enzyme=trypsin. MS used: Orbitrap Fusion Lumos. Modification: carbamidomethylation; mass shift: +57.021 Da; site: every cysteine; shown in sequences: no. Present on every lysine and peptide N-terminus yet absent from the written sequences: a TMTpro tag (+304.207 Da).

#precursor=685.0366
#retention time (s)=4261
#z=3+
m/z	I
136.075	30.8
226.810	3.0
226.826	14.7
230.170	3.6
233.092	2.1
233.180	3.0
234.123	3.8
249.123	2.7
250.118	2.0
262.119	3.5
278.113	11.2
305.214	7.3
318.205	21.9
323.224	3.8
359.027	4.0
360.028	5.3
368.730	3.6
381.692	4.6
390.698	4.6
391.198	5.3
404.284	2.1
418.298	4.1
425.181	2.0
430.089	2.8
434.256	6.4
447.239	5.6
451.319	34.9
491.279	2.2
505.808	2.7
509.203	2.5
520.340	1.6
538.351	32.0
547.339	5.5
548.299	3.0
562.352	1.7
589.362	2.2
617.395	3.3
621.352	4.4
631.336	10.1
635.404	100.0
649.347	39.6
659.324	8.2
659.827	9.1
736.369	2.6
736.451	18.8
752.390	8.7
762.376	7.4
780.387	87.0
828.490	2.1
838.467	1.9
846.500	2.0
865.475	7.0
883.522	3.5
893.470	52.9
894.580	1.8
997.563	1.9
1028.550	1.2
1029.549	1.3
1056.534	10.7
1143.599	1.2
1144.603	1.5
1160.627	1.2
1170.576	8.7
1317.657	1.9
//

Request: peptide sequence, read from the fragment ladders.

The precursor, m/z 685.0366 with charge state 3+, has neutral mass 2052.088 Da.

With water plus a proton (19.018) as the starting point, the y ladder from the C-terminus reads:
y1 451.319: +432.301 = K(+304.21)
y2 538.351: +87.032 = S
y3 635.404: +97.053 = P
y4 736.451: +101.047 = T
y5 883.522: +147.071 = F
y6 997.563: +114.041 = N
y7 1160.627: +163.064 = Y
The last y ion falls 892.47 short of MH+, which corresponds to an unassigned stretch

b ions in order from the N-terminus, measured from a proton (1.007):
b1 434.256: +433.249 = E with the terminal +304.21
b2 491.279: +57.023 = G
b3 548.299: +57.020 = G
b4 649.347: +101.048 = T
b5 780.387: +131.040 = M
b6 893.470: +113.083 = L/I
b7 1056.534: +163.064 = Y
b8 1170.576: +114.042 = N

The peptide EGGTMIYNFTPSK is the match, with a theoretical mass of 2052.085 Da. Note that the steps do not separate L from I.

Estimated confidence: near certain, 99%
Peak annotations: 136.075 is imm(Y) | 234.123 is int. NF-CO | 249.123 is int. FT | 250.118 is int. YN-CO | 262.119 is int. NF | 278.113 is int. YN | 305.214 is intact tag | 318.205 is y3^2+ | 368.730 is y4^2+ | 391.198 is int. IYN | 425.181 is int. YNF | 434.256 is b1 | 451.319 is y1 | 491.279 is b2 | 520.340 is y2-H2O | 538.351 is y2 | 548.299 is b3 | 617.395 is y3-H2O | 621.352 is a4 | 631.336 is b4-H2O | 635.404 is y3 | 649.347 is b4 | 736.451 is y4 | 752.390 is a5 | 762.376 is b5-H2O | 780.387 is b5 | 865.475 is a6 | 883.522 is y5 | 893.470 is b6 | 997.563 is y6 | 1056.534 is b7 | 1143.599 is y7-NH3 | 1144.603 is y7-NH3 isotope | 1160.627 is y7 | 1170.576 is b8